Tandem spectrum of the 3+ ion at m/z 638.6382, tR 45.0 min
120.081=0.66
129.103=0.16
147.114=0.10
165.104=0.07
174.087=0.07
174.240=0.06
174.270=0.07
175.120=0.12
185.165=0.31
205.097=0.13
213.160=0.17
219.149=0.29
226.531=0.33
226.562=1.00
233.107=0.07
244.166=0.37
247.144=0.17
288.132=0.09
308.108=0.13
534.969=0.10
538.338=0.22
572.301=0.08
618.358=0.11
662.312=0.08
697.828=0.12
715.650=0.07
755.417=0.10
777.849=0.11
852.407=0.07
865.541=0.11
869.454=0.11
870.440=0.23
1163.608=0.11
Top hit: IVFC(+57.02)AC(+57.02)GTSYHSAIATR
Est. probability: 0.90
Modifications: carbamidomethylation on C4 and carbamidomethylation on C6
Elemental formula: C82H128N24O25S2
Precursor mass error: +0.2 ppm
Bonds covered: 7 of 16
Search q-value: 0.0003
Observed mass: 1912.893 Da
Order not fixed by the main ion series: I1-V2, C6-Y10, S12-T16
Labelled peaks:
120.081=0.66 immonium F
129.103=0.16 unassigned
147.114=0.10 unassigned
165.104=0.07 unassigned
174.087=0.07 unassigned
174.240=0.06 unassigned
174.270=0.07 unassigned
175.120=0.12 y1+
185.165=0.31 a2+
205.097=0.13 unassigned
213.160=0.17 b2+
219.149=0.29 unassigned
226.531=0.33 unassigned
226.562=1.00 unassigned
233.107=0.07 unassigned
244.166=0.37 unassigned
247.144=0.17 unassigned
288.132=0.09 unassigned
308.108=0.13 unassigned
534.969=0.10 unassigned
538.338=0.22 unassigned
572.301=0.08 unassigned
618.358=0.11 y6+
662.312=0.08 y12++
697.828=0.12 y13++
715.650=0.07 unassigned
755.417=0.10 y7+
777.849=0.11 y14++
852.407=0.07 unassigned
865.541=0.11 unassigned
869.454=0.11 unassigned
870.440=0.23 unassigned
1163.608=0.11 unassigned

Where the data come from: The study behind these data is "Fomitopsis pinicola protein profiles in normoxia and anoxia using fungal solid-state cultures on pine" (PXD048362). The sample was sourced from Fomitopsis pinicola. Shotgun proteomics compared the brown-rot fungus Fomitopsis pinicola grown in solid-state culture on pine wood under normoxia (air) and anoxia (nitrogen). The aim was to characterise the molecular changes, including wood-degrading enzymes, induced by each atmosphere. The digestion used trypsin. The experiment used Orbitrap Exploris 480 as its mass spectrometer.